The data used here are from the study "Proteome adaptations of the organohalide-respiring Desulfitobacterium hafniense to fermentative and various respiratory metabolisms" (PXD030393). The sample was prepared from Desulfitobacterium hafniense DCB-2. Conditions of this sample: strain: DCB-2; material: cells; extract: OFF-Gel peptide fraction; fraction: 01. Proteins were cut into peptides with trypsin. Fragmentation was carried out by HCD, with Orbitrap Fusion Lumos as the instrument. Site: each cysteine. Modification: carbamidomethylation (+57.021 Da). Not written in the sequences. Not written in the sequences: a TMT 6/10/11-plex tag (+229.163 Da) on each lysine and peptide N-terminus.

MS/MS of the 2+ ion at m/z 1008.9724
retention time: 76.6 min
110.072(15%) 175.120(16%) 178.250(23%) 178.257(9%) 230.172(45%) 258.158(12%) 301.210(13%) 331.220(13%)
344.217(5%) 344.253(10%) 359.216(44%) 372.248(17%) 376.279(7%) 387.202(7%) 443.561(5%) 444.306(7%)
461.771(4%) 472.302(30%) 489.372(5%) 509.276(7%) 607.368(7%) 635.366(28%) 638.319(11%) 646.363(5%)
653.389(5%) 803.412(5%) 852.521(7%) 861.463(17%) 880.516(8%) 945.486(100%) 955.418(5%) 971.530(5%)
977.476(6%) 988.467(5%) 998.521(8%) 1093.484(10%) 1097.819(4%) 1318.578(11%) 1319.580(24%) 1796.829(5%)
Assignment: ELYPEHFEYEEM(+15.99)R
Probability: 99%
Close rivals: n/a
Modified residues: oxidation on M12
Chemical formula: C88[13C]4H130N19[15N]O29S
Mass error: +8.2 ppm
Matched intensity: 46%
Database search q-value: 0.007
Protein: Phosphatidylglycerol lysyltransferase C-terminal domain-containing protein (Dhaf_2382, B8FTH7)
Observed mass: 2015.930 Da
Interpreted peaks:
ion	m/z
Imm-H	110.07
y1	175.12
intact tag	230.17
y2-64	258.16
a1	331.22
b1	359.22
y3-64	387.20
a2	444.31
b2	472.30
a3	607.37
b3	635.37
b5	861.46
y7-64	955.42
b6	998.52
y10-64	1318.58